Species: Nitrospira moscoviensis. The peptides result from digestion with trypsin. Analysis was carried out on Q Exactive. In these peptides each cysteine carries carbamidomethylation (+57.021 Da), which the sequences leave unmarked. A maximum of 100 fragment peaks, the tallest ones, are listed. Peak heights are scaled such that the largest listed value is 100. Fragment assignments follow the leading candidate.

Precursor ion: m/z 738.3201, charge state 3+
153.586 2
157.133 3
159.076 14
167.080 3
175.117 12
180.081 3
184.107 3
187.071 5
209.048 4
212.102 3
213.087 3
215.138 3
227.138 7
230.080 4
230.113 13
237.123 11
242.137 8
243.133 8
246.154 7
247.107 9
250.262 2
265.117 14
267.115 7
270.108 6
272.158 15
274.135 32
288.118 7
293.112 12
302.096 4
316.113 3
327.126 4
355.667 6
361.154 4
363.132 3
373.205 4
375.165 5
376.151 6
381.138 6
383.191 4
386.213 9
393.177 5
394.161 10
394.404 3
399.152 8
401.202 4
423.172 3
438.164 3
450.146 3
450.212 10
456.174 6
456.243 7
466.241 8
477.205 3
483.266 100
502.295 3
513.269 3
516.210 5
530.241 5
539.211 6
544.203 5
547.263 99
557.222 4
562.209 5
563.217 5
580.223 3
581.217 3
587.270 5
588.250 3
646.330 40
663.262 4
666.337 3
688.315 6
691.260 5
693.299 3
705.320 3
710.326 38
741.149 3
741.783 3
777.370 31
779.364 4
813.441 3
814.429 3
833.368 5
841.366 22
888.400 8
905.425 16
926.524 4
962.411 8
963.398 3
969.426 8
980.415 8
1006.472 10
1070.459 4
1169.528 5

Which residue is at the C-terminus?
Arginine, i.e. R.

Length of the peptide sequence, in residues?
Peptide length = 19 residues.

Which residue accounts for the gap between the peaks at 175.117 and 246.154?
Measured gap 71.037 versus residue mass 71.037: a match to alanine (A).

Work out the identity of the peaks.
159.076	b2
175.117	y1
242.137	y5-CH4SO++
246.154	y2
270.108	GET-H2O internal
272.158	b3
274.135	y5++
288.118	GET internal
316.113	EGE internal
355.667	y6++
361.154	TQM internal
373.205	a4
375.165	YTQ-H2O internal
376.151	ETY-H2O internal
383.191	b4-H2O
386.213	y4-CH4SO
393.177	YTQ internal
394.161	ETY internal
401.202	b4
438.164	YEY-H2O internal
450.212	y4
456.174	YEY internal
483.266	y5-CH4SO
530.241	y5-NH3
547.263	y5
557.222	TYEY internal
587.270	b6
646.330	y6-CH4SO
688.315	b7
693.299	y6-NH3
710.326	y6
777.370	y7-CH4SO
833.368	b8-H2O
841.366	y7
905.425	y8-CH4SO
962.411	b9-H2O
969.426	y8
980.415	b9
1006.472	y9-CH4SO
1070.459	y9

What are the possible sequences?
SAIEGETYEYTQMYPGM(ox)AR, 0.99